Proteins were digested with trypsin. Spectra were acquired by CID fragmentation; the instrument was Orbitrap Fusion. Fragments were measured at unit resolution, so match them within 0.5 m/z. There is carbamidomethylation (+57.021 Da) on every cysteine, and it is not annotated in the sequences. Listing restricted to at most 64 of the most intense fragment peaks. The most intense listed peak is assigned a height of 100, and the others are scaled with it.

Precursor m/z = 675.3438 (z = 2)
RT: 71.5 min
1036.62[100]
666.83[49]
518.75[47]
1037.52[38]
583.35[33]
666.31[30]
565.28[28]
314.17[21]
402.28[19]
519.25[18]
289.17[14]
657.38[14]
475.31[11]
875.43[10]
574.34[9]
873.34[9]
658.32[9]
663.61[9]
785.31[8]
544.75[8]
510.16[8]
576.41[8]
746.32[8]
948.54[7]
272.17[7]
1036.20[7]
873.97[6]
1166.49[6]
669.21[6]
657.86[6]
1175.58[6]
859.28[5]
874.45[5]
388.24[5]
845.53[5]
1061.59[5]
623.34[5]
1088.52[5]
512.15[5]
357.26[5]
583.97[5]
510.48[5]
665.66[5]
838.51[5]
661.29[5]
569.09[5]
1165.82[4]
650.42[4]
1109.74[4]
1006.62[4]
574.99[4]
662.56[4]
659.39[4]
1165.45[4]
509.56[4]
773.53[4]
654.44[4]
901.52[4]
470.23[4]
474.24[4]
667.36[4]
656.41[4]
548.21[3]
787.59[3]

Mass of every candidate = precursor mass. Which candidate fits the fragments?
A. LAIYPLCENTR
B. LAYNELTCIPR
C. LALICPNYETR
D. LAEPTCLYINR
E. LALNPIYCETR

Answer: D

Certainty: secure, 99%
What each peak is: 1036.62 y_8, 666.83 prec-H2O++, 518.75 y_8++, 1037.52 y_8 M+1, 583.35 y_9++, 565.28 y_4, 314.17 b_3, 402.28 y_3, 289.17 y_2, 574.34 y_9-H2O++, 785.31 b_7, 948.54 b_8, 272.17 y_2-NH3, 1175.58 b_10, 1061.59 b_9, 838.51 y_6, 661.29 y_5-NH3, 470.23 y_7++, 548.21 y_4-NH3